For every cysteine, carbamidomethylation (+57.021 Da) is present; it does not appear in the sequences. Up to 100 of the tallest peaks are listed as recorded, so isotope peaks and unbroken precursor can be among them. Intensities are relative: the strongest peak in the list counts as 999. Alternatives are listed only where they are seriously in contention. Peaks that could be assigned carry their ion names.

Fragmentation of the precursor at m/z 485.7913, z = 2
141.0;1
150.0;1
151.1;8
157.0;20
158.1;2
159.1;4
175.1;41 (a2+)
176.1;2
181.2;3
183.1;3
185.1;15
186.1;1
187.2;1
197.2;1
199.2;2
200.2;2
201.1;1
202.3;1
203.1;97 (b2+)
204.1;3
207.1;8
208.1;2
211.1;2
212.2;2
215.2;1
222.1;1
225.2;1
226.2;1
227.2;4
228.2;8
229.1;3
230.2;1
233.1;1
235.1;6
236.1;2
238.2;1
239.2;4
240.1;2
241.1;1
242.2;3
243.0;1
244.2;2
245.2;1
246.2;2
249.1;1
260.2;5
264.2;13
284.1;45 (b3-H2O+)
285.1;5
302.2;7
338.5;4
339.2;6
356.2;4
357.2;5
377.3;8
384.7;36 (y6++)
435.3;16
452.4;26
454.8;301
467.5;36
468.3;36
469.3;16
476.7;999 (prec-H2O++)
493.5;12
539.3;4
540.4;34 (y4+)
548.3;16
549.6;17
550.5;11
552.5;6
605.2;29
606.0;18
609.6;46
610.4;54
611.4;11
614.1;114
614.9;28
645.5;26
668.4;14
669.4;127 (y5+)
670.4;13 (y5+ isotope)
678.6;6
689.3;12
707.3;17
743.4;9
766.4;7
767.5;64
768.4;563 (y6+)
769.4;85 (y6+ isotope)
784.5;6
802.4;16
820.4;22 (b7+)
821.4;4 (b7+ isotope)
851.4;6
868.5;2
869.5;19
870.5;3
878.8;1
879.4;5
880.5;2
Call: TTVEYLIK[Label:2H(4)] (0.99)
Modifications: a SILAC label on K8
Molecular formula: C45H71[2H]4N9O14
Monoisotopic mass: 969.5685 Da
Matched intensity: 63%

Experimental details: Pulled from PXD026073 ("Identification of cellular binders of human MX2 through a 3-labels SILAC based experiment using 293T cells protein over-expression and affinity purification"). Source species: Homo sapiens. The study searches for cellular proteins that bind the interferon-induced antiviral protein MX2 in human 293T cells. Tagged MX2, MX1, the MX2 R11-13A mutant, GFP or GFP fused to the MX2 amino-terminal domain, or empty vector were over-expressed in cells labelled by 3-plex SILAC, affinity purified, pooled and compared by binding protein ratios. Proteins were digested with trypsin. For these measurements the instrument was LTQ Orbitrap Velos. The fragment scans are low resolution (about ±0.5 m/z).